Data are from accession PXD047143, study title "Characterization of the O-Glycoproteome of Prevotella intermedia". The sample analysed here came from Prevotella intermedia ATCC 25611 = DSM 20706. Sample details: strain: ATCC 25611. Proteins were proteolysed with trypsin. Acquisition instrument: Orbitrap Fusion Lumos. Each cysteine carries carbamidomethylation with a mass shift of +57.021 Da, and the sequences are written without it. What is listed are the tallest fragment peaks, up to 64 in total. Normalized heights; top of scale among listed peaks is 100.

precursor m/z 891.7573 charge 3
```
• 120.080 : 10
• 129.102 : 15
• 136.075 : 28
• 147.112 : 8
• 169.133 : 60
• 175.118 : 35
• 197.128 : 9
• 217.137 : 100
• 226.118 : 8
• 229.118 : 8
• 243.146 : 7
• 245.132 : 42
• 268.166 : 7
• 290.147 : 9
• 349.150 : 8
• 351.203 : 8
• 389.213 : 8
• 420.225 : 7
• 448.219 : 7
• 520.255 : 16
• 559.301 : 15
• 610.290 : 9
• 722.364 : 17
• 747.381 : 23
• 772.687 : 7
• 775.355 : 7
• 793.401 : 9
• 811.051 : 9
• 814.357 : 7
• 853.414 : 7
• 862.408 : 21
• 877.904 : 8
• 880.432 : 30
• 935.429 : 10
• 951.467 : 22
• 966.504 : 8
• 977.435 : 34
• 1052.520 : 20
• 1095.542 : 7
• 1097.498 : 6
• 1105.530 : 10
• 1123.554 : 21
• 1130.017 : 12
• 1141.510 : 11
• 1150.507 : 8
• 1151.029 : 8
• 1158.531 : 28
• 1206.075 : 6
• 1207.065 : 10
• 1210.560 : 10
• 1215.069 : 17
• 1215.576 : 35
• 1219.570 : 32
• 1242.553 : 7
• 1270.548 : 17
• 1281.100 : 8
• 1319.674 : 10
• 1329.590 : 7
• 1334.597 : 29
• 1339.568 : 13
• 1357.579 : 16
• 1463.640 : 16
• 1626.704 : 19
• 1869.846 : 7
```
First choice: IMLGGSFVNKYEN(deam)NKDDNIMVDR
Posterior probability: 0.98
Calculated mass: 2672.2574 Da | Precursor mass error: -2.8 ppm | Matched intensity: 56% | Backbone bonds with an ion: 16 of 22 | Residues whose order the peaks leave open: I1-M2, G5-N9, N18-I19
Matched peaks:
- 120.080: F immonium
- 136.075: Y immonium
- 175.118: y1
- 217.137: a2
- 243.146: internal NK
- 245.132: b2
- 290.147: y2
- 349.150: internal GGSF
- 389.213: y3
- 448.219: internal SFVN
- 520.255: y4
- 610.290: y10++
- 747.381: y6
- 772.687: y20+++
- 862.408: y7
- 877.904: y14++
- 977.435: y8
- 1105.530: y9
- 1130.017: y19++
- 1158.531: y20++
- 1206.075: y21-H2O++
- 1215.069: y21++
- 1215.576: y21++ isotope
- 1219.570: y10
- 1334.597: y11
- 1463.640: y12
- 1626.704: y13